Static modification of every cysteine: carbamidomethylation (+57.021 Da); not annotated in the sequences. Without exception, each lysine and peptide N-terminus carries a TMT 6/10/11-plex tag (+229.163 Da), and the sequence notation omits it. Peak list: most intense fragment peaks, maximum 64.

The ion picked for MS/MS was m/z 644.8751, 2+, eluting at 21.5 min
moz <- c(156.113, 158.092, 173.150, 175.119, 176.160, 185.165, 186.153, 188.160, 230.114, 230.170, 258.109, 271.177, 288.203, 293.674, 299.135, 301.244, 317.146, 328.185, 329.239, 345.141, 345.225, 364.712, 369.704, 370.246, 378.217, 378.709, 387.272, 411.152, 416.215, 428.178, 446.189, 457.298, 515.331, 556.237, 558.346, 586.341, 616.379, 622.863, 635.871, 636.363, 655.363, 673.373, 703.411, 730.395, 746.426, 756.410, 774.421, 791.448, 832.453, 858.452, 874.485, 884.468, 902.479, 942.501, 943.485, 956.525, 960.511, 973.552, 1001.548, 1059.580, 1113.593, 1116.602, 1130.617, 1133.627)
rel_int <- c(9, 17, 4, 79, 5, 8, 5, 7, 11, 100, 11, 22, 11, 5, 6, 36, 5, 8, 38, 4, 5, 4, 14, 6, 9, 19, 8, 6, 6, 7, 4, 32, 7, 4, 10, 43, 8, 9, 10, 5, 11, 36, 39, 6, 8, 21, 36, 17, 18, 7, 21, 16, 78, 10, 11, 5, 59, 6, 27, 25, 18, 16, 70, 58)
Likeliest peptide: VQESTQVLR 0.99
Precursor error: +0.5 ppm; Share of listed intensity explained: 72%; Precursor neutral mass: 1287.736 Da; Stretches of unproven order: none
Peak labels: intact tag = 230.17; y1 = 175.12; b6 = 902.48; y8 = 960.51; b3 = 586.34; y6 = 703.41; b1 = 329.24; b4 = 673.37; b5 = 774.42; a1 = 301.24; b2 = 457.30; b7 = 1001.55; y2-NH3 = 271.18; a6 = 874.49; b5-H2O = 756.41; y7 = 832.45; y1-NH3 = 158.09; b6-H2O = 884.47; b4-H2O = 655.36; y8-NH3 = 943.49; internal TQ = 230.11; y2 = 288.20; internal QE = 258.11; a3 = 558.35; y8-H2O = 942.50; precursor-H2O++ = 635.87; a5 = 746.43; y5 = 616.38; y3 = 387.27; y4 = 515.33; a7 = 973.55; y3-NH3 = 370.25; internal STQV = 416.22; internal STQ-H2O = 299.14; internal STQ = 317.15; precursor-NH3++ = 636.36; internal QES = 345.14; internal QEST = 446.19

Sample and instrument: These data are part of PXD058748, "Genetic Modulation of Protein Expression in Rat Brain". Organism of origin: Rattus norvegicus. Enzymatic digestion was performed using trypsin. Spectra were recorded on Orbitrap Fusion using HCD fragmentation.